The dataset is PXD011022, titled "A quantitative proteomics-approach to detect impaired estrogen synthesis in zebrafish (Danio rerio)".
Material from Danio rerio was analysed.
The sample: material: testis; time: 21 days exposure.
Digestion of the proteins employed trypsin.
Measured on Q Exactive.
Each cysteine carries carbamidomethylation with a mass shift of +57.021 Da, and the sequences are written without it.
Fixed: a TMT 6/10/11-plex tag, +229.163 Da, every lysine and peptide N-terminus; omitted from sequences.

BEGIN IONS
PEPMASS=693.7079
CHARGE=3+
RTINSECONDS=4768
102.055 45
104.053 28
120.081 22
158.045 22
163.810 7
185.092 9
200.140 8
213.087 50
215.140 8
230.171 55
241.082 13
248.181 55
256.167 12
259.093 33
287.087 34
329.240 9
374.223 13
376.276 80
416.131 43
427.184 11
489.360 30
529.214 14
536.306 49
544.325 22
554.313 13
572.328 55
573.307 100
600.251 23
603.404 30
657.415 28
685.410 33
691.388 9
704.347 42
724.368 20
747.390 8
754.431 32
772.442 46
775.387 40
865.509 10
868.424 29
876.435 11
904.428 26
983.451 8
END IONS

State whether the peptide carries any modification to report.
No, there is none to report.

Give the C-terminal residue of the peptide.
Residue: lysine (K).

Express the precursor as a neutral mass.
The m/z less the proton mass (1.00728), all multiplied by 3, is 2078.102 Da.

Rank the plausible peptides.
SGPTISMPDVDFNLK - 99%

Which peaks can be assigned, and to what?
y1 (376.276); y2 (489.360); y3 (603.404); y5 (865.509); b2 (374.223); b4 (572.328); b5 (685.410); b6 (772.442); b4-H2O (554.313); b6-H2O (754.431); a5 (657.415); internal PDVD (427.184); imm(M) (104.053); imm(F) (120.081); whole tag (230.171)

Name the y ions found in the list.
y1, y2, y3 and y5.

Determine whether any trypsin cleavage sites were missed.
Count: 0.

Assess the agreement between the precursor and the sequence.
Against the calculated m/z of 693.7114, the error is -5.0 ppm.